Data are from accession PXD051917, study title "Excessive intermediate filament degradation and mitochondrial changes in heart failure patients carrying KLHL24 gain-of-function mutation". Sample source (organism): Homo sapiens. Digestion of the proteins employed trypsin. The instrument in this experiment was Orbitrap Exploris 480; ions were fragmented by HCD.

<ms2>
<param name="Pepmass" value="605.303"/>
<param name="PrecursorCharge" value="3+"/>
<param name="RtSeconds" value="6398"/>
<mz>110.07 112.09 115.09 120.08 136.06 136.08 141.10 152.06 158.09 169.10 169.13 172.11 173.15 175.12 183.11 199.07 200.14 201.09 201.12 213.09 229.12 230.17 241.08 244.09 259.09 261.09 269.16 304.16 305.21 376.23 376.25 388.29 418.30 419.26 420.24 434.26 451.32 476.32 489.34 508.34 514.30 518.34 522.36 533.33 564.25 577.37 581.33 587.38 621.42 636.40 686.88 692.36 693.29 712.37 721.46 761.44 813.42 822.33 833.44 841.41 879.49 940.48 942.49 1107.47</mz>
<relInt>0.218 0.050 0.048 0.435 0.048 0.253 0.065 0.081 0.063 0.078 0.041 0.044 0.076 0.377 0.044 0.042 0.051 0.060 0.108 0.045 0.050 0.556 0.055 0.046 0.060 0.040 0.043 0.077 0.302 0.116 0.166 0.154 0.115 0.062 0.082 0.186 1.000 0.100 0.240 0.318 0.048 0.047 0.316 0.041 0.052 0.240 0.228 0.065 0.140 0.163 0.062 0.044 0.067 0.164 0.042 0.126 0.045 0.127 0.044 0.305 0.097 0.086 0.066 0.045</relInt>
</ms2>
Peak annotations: 175.12 is y1, 304.16 is y2, 564.25 is y4, 693.29 is y5, 822.33 is y6, 1107.47 is y9, 376.25 is b1, 489.34 is b2, 636.40 is b3, 879.49 is b6, 158.09 is y1-NH3, 244.09 is AGD internal, 112.09 is immonium R-NH3, 120.08 is immonium F, 305.21 is whole tag
Sequence: (+304.21)-ALFAGDIEEMEER
Estimated probability: 99%
Modified residues: a TMTpro tag on the N-terminus
Formula: C72[13C]7H125N17[15N]2O27S
Monoisotopic mass: 1812.8889 Da
Bond coverage: 10 of 12
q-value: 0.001
Taxon: Homo sapiens
Order taken from the database: G5-D6, M10-E11